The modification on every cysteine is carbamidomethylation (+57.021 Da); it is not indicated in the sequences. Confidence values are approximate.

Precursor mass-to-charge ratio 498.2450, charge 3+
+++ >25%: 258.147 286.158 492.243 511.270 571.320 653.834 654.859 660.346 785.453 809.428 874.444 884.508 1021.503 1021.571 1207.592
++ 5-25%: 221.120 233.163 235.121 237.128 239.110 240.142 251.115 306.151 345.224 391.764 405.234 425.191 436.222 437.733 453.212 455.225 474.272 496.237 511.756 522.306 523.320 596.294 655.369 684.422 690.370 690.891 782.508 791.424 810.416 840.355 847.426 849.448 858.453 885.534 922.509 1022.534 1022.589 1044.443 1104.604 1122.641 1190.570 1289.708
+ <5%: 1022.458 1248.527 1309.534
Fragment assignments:
- y5+, 660.346
- y7+ +DV, 874.444
- y8+ +F, 1021.503
- y9+ +W, 1207.592
- y10++ +V, 653.834
- y10+++, 436.222
- y9-NH3+, 1190.570
- a3+, 258.147
- parent-H2O+++, 492.243
- internal DVHT, 453.212
Candidate: GEVWFDVHTFQK (confidence 90%)
Modifications: none; Elemental formula: C71H97N17O19; Calculated monoisotopic mass: 1491.7147 Da; Measured neutral mass: 1491.713 Da; Residues the ladder does not order: G1-E2, D6-V7, H8-K12

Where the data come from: The specimen is from Oncorhynchus mykiss. Sample conditions: material: posterior intestinal mucosa; treatment: mock exposure (sterile tryptic soya broth); time: 3 days post exposure; extract: FASP tryptic digest. The protein sample was treated with trypsin for digestion. Measured on TripleTOF 5600.